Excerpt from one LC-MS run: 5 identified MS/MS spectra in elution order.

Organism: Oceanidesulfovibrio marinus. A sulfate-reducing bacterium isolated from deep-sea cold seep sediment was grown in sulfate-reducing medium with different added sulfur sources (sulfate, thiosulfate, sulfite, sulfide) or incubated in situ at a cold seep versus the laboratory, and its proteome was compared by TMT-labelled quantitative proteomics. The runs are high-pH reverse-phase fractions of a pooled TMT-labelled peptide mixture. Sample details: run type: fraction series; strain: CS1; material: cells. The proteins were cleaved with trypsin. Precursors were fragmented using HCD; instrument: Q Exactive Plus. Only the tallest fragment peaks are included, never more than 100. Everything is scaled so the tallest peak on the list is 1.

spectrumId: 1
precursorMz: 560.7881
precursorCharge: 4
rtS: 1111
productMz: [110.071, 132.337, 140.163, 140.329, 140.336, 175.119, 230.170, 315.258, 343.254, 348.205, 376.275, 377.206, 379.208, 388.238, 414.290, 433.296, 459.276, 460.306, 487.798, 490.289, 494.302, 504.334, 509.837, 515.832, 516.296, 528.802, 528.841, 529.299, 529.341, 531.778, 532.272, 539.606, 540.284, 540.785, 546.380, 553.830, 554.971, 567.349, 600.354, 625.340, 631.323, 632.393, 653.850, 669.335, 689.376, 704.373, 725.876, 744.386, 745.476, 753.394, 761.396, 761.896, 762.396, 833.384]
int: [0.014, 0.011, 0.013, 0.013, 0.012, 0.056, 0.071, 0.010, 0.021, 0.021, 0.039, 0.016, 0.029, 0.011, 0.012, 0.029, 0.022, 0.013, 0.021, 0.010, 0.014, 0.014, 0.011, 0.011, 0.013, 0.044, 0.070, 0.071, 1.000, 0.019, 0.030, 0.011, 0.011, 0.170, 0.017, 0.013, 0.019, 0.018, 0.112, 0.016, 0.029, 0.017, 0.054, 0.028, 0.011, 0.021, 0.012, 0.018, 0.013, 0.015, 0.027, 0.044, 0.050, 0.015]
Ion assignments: 230.170 (cleaved tag) | 376.275 (y1) | 388.238 (b2) | 433.296 (y2) | 459.276 (b3) | 516.296 (b4) | 625.340 (y9++) | 631.323 (b5) | 653.850 (y10++) | 704.373 (y11++) | 833.384 (b7)
Sequence: [TMT6plex]-SAAGDSDTGGYRPDVEGK[TMT6plex]
Confidence in the match: high, 90%
Alternatives: none
Error: +4.9 ppm | Observed mass: 2239.123 Da | Residues the ladder does not order: S1-A2, S6-D7, G10-E16

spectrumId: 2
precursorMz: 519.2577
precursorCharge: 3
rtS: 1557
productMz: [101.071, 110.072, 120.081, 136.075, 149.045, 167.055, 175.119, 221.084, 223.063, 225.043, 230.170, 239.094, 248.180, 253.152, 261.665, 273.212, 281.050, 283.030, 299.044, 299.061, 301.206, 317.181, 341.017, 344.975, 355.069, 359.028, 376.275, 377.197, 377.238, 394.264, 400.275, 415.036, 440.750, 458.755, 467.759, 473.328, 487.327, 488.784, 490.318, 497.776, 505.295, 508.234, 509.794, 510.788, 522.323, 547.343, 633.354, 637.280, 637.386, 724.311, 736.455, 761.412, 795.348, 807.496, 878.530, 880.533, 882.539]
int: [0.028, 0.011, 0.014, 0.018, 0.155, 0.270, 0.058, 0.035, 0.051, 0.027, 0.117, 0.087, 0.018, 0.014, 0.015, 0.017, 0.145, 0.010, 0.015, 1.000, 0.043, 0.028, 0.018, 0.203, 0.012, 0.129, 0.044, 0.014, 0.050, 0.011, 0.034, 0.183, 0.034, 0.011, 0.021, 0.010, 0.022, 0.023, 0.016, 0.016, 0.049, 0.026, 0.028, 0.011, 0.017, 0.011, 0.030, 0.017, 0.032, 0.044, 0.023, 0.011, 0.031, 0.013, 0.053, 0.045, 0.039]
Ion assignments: 101.071 (imm. Q) | 120.081 (imm. F) | 175.119 (y1) | 230.170 (cleaved tag) | 377.197 (y3) | 377.238 (b1) | 505.295 (b2) | 508.234 (y4) | 633.354 (b3) | 637.280 (y5) | 724.311 (y6) | 761.412 (b4) | 795.348 (y7)
Sequence: [TMT6plex]-FQQQASEMAMR
Confidence in the match: high, 90%
Alternatives: none
Error: +1.7 ppm | Observed mass: 1554.751 Da | Residues the ladder does not order: A9-M10

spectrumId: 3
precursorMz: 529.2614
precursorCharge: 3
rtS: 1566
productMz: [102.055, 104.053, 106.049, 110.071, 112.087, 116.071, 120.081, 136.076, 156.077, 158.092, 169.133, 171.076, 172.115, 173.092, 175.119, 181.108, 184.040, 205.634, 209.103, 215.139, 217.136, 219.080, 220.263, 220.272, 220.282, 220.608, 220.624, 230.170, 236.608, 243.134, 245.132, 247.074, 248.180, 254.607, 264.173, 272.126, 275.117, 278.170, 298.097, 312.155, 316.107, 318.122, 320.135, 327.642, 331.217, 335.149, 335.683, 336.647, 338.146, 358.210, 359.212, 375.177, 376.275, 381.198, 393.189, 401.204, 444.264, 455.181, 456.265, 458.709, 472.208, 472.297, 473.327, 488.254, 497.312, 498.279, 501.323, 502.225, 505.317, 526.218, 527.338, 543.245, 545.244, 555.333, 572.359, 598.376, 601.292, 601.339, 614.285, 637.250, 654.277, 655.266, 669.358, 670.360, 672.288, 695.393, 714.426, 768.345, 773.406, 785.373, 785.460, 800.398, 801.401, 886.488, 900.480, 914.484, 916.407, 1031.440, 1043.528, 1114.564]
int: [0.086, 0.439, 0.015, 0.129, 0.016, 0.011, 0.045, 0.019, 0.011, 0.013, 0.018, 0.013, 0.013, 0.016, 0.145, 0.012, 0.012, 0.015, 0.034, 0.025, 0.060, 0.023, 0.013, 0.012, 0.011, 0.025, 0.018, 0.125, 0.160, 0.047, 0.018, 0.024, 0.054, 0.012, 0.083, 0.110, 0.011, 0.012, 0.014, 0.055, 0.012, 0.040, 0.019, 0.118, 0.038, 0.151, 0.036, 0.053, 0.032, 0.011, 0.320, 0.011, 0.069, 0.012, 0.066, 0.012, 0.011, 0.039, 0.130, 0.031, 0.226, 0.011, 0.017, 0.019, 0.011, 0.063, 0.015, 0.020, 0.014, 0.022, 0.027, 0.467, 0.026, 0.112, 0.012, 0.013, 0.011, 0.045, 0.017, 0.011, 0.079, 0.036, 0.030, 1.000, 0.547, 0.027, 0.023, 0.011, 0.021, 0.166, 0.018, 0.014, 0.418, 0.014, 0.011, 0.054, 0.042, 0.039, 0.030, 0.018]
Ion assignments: 102.055 (imm. E) | 104.053 (imm. M) | 110.071 (imm. H) | 112.087 (imm. R-NH3) | 158.092 (y1-NH3) | 175.119 (y1) | 181.108 (AH-CO internal) | 209.103 (AH internal) | 215.139 (LE-CO internal) | 217.136 (ML-CO internal) | 219.080 (DM-CO internal) | 230.170 (cleaved tag) | 236.608 (y3++) | 243.134 (LE internal) | 245.132 (ML internal) | 247.074 (DM internal) | 272.126 (y4++) | 298.097 (HC[Carbamidomethyl] internal) | 312.155 (PVD internal) | 318.122 (y2-NH3) | 320.135 (EAH-H2O internal) | 327.642 (y5-H2O++) | 331.217 (a1) | 335.149 (y2) | 336.647 (y5++) | 338.146 (EAH internal) | 359.212 (b1) | 393.189 (y6++) | 455.181 (y3-NH3) | 456.265 (b2) | 458.709 (y7++) | 472.208 (y3) | 526.218 (y4-NH3) | 527.338 (a3) | 543.245 (y4) | 555.333 (b3) | 614.285 (y10++) | 654.277 (y5-H2O) | 655.266 (y5-NH3) | 670.360 (b4) | 672.288 (y5) | 768.345 (y6-NH3) | 773.406 (a5) | 785.373 (y6) | 801.401 (b5) | 886.488 (a6) | 914.484 (b6) | 916.407 (y7) | 1031.440 (y8) | 1043.528 (b7) | 1114.564 (b8)
Sequence: [TMT6plex]-EPVDMLEAHC[Carbamidomethyl]R
Confidence in the match: very high, 99%
Alternatives: none
Error: +2.0 ppm | Observed mass: 1584.762 Da | Residues the ladder does not order: none

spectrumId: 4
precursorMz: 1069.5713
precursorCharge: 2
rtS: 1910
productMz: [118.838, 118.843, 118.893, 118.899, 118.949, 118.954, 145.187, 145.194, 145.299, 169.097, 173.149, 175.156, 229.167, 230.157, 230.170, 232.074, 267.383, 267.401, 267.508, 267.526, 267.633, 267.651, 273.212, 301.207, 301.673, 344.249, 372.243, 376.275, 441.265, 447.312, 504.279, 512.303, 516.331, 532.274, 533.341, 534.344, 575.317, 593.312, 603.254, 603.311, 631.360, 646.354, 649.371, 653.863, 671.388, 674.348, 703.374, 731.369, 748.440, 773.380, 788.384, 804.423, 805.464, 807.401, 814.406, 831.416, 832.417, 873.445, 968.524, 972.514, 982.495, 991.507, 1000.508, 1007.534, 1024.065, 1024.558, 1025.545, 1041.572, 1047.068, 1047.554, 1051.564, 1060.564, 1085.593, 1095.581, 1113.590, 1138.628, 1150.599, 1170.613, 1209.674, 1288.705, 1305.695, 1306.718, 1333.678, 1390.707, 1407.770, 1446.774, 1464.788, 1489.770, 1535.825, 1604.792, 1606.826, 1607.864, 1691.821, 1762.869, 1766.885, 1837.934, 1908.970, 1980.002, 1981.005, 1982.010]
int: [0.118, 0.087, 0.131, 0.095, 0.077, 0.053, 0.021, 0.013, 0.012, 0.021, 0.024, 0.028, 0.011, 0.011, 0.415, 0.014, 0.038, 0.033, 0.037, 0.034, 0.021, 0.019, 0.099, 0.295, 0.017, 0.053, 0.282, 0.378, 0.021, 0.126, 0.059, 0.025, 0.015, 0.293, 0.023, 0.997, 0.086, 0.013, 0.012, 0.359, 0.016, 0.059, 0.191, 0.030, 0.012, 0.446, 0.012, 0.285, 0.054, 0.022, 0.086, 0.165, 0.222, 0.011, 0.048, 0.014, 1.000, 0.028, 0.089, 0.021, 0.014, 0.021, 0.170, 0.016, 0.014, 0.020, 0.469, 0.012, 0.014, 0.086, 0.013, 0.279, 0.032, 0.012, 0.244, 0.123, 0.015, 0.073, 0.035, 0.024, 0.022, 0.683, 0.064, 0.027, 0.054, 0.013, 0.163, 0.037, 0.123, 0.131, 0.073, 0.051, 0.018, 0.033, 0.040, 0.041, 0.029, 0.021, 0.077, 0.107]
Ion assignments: 169.097 (PA internal) | 230.170 (cleaved tag) | 232.074 (AC[Carbamidomethyl] internal) | 273.212 (a1) | 301.207 (b1) | 344.249 (a2) | 372.243 (b2) | 376.275 (y1) | 447.312 (y2) | 504.279 (a3) | 516.331 (y3-H2O) | 532.274 (b3) | 534.344 (y3) | 575.317 (a4) | 603.311 (b4) | 631.360 (y4-H2O) | 646.354 (a5) | 649.371 (y4) | 653.863 (y11++) | 674.348 (b5) | 703.374 (a6) | 731.369 (b6) | 748.440 (y5) | 804.423 (a7) | 805.464 (y6) | 814.406 (b7-H2O) | 832.417 (b7) | 968.524 (y7) | 972.514 (a9) | 982.495 (b9-H2O) | 1000.508 (b9) | 1007.534 (y8-H2O) | 1025.545 (y8) | 1060.564 (precursor-H2O++) | 1085.593 (a10) | 1095.581 (b10-H2O) | 1113.590 (b10) | 1138.628 (y9) | 1170.613 (b11) | 1209.674 (y10) | 1288.705 (y11-H2O) | 1306.718 (y11) | 1333.678 (b12) | 1390.707 (b13) | 1407.770 (y12) | 1446.774 (y13-H2O) | 1464.788 (y13) | 1489.770 (b14) | 1535.825 (y14) | 1604.792 (b15) | 1691.821 (b16) | 1762.869 (b17) | 1766.885 (y16) | 1837.934 (y17)
Sequence: [TMT6plex]-AAC[Carbamidomethyl]AAGTPAIGYGVDSAK[TMT6plex]
Confidence in the match: very high, 99%
Alternatives: none
Error: +1.7 ppm | Observed mass: 2137.128 Da | Residues the ladder does not order: none

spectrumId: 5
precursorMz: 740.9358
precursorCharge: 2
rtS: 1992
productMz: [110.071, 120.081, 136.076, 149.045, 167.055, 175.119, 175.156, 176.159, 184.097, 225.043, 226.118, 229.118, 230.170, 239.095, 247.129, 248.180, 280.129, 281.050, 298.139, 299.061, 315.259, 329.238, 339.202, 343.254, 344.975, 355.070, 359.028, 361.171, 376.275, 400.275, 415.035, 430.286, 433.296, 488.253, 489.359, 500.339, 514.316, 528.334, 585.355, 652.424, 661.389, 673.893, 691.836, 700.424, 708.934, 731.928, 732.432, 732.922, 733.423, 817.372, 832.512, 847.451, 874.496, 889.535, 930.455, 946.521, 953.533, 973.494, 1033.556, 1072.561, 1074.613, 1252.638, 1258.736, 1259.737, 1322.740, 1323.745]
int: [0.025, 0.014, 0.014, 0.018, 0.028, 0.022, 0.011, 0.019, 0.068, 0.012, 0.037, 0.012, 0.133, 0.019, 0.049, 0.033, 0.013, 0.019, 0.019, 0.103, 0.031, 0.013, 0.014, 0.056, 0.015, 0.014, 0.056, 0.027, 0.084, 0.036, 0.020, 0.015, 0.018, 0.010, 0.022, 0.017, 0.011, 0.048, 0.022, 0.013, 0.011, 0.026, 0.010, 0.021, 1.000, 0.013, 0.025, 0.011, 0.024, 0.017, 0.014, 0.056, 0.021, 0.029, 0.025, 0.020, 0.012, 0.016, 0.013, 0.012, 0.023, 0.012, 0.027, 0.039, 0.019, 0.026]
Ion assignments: 136.076 (imm. Y) | 230.170 (cleaved tag) | 315.259 (a1) | 343.254 (b1) | 376.275 (y1) | 400.275 (b2) | 489.359 (y2) | 500.339 (a3) | 528.334 (b3) | 585.355 (b4) | 652.424 (y3) | 708.934 (precursor-CH4SO++) | 731.928 (precursor-H2O++) | 832.512 (y5-CH4SO) | 889.535 (y6-CH4SO) | 953.533 (y6) | 1074.613 (y8-CH4SO)
Sequence: [TMT6plex]-LGQGPM[Oxidation]YLK[TMT6plex]
Confidence in the match: high, 90%
Alternatives: none
Error: +3.1 ppm | Observed mass: 1479.857 Da | Residues the ladder does not order: P5-M6